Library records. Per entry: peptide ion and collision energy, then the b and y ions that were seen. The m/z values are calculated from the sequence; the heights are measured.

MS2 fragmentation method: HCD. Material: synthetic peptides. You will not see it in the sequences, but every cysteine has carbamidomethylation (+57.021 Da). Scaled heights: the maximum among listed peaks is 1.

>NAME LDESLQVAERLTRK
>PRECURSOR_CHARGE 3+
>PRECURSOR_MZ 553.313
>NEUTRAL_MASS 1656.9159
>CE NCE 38
M/Z, intensity, ion
147.113, 0.040, y1
229.118, 0.480, b2
303.214, 0.020, y2
337.227, 0.080, y5(2+)
358.161, 0.040, b3
401.748, 0.020, y6(2+)
404.262, 0.020, y3
437.267, 0.110, y7(2+)
445.193, 0.040, b4
486.801, 0.250, y8(2+)
517.346, 0.040, y4
550.830, 0.270, y9(2+)
607.372, 0.280, y10(2+)
650.888, 0.660, y11(2+)
673.447, 0.030, y5
678.362, 0.010, b12(2+)
715.410, 0.980, y12(2+)
756.412, 0.010, b13(2+)
772.923, 1.000, y13(2+)
873.526, 0.010, y7
972.595, 0.010, y8

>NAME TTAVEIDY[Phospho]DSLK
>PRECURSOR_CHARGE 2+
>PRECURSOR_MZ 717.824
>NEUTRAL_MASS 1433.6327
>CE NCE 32
M/Z, intensity, ion
147.113, 0.190, y1
203.103, 0.270, b2
260.197, 0.070, y2
274.140, 0.460, b3
347.229, 0.210, y3
373.208, 0.200, b4
410.660, 0.040, y6(2+)
462.256, 0.150, y4
502.251, 0.100, b5
705.286, 0.350, y5
820.312, 0.790, y6
933.396, 1.000, y7
1062.439, 0.940, y8
1161.508, 0.550, y9
1232.545, 0.490, y10

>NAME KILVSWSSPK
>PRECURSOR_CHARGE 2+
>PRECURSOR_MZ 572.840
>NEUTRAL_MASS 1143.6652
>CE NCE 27
M/Z, intensity, ion
147.113, 0.172, y1
242.186, 0.140, b2
244.166, 0.140, y2
331.198, 0.043, y3
355.270, 0.065, b3
418.230, 0.022, y4
454.339, 0.065, b4
604.309, 0.065, y5
691.341, 0.290, y6
790.409, 0.323, y7
901.514, 0.086, b8
903.493, 1.000, y8
1016.578, 0.451, y9

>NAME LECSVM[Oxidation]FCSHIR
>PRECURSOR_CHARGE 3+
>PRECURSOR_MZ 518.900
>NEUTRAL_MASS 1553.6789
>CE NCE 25
M/Z, intensity, ion
175.119, 0.050, y1
243.134, 0.290, b2
288.203, 0.030, y2
403.165, 0.050, b3
410.200, 0.050, y6(2+)
483.718, 0.130, y7(2+)
512.294, 0.070, y4
533.252, 0.070, y8(2+)
576.768, 0.210, y9(2+)
656.783, 1.000, y10(2+)
672.325, 0.070, y5
721.305, 0.230, y11(2+)
819.393, 0.110, y6
966.428, 0.080, y7
1065.497, 0.020, y8

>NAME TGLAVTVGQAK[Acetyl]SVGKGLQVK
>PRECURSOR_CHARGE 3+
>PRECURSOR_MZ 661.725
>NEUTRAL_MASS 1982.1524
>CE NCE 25
M/Z, intensity, ion
147.113, 0.020, y1
159.076, 0.050, b2
272.160, 0.200, b3
343.198, 0.160, b4
442.266, 0.110, b5
543.314, 0.040, b6
544.345, 0.030, y5
578.856, 0.040, y11(2+)
642.382, 0.010, b7
642.885, 0.030, y12(2+)
656.367, 0.040, b14(2+)
671.396, 0.350, y13(2+)
720.930, 0.240, y14(2+)
771.454, 1.000, y15(2+)
820.988, 0.720, y16(2+)
856.507, 0.870, y17(2+)
913.049, 0.100, y18(2+)
941.560, 0.070, y19(2+)
1085.668, 0.010, y10

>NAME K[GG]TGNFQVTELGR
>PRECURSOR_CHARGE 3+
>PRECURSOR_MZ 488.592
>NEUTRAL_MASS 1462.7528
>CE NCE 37
M/Z, intensity, ion
175.119, 0.290, y1
232.140, 0.150, y2
331.666, 0.060, b5(2+)
344.193, 0.090, b2
345.224, 0.410, y3
401.214, 0.070, b3
474.267, 0.320, y4
515.257, 0.430, b4
575.315, 1.000, y5
662.326, 0.190, b5
674.383, 0.730, y6
790.384, 0.090, b6
802.442, 0.040, y7

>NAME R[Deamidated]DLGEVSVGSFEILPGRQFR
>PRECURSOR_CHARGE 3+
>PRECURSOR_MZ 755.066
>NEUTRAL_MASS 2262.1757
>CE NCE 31
M/Z, intensity, ion
175.119, 0.030, y1
273.119, 0.040, b2
380.714, 0.020, y6(2+)
386.203, 0.030, b3
493.798, 0.030, y8(2+)
631.854, 0.020, y10(2+)
675.370, 0.050, y11(2+)
703.881, 0.370, y12(2+)
753.415, 0.210, y13(2+)
760.421, 0.020, y6
796.931, 1.000, y14(2+)
846.465, 0.690, y15(2+)
910.986, 0.200, y16(2+)
939.497, 0.670, y17(2+)
971.505, 0.010, b18(2+)
996.039, 0.230, y18(2+)
1053.553, 0.120, y19(2+)

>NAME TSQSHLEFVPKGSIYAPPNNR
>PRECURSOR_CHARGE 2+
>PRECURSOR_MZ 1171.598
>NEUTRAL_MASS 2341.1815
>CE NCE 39
M/Z, intensity, ion
175.119, 0.120, y1
289.162, 0.040, y2
317.146, 0.030, b3
403.205, 0.020, y3
404.178, 0.060, b4
500.258, 0.100, y4
541.237, 0.310, b5
597.310, 0.610, y5
654.321, 0.330, b6
657.352, 0.020, y12(2+)
668.347, 0.150, y6
783.363, 0.450, b7
831.411, 0.130, y7
930.432, 0.200, b8
944.495, 0.040, y8
1029.500, 0.070, b9
1031.527, 0.060, y9
1088.548, 0.130, y10
1216.643, 0.050, y11
1313.696, 1.000, y12
1412.765, 0.180, y13
1559.833, 0.170, y14
1688.875, 0.120, y15
1801.960, 0.070, y16

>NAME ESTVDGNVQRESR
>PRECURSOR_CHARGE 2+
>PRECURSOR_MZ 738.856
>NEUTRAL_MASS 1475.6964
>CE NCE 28
M/Z, intensity, ion
175.119, 0.030, y1
262.151, 0.210, y2
391.194, 0.010, y3
473.247, 1.000, y8(2+)
530.760, 0.020, y9(2+)
532.225, 0.010, b5
630.818, 0.010, y11(2+)
674.334, 0.170, y12(2+)
945.486, 0.020, y8
1215.560, 0.110, b11
1302.592, 0.020, b12

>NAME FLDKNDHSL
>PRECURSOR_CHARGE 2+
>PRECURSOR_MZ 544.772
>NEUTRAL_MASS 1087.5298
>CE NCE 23
M/Z, intensity, ion
110.071, 0.020, imm H
219.134, 0.290, y2
261.160, 0.310, b2
356.193, 0.100, y3
376.187, 0.120, b3
414.696, 0.150, y7(2+)
435.709, 0.470, b7(2+)
471.238, 0.300, y8(2+)
479.225, 0.940, b8(2+)
585.263, 0.100, y5
713.358, 0.140, y6
733.352, 0.110, b6
828.385, 1.000, y7
870.410, 0.280, b7
941.469, 0.090, y8

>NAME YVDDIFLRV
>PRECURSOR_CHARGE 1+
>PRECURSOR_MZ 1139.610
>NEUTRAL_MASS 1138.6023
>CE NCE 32
M/Z, intensity, ion
263.139, 0.060, b2
274.187, 0.050, y2
387.271, 0.030, y3
493.193, 0.270, b4
534.340, 0.080, y4
606.277, 0.100, b5
647.424, 1.000, y5
753.345, 0.080, b6
762.451, 0.740, y6
877.478, 0.060, y7
976.546, 0.030, y8
1022.531, 0.170, b8

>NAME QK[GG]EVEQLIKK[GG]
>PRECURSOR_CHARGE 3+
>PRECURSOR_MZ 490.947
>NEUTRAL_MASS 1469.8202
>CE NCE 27
M/Z, intensity, ion
251.671, 0.040, y3(2+)
261.156, 0.260, y1
308.213, 0.070, y4(2+)
364.682, 0.280, b5(2+)
371.204, 0.080, b2
389.251, 0.430, y2
428.712, 0.340, b6(2+)
500.246, 0.080, b3
502.335, 1.000, y3
599.315, 0.200, b4
615.419, 0.830, y4
728.357, 0.490, b5
743.477, 0.260, y5
856.416, 0.450, b6
969.500, 0.110, b7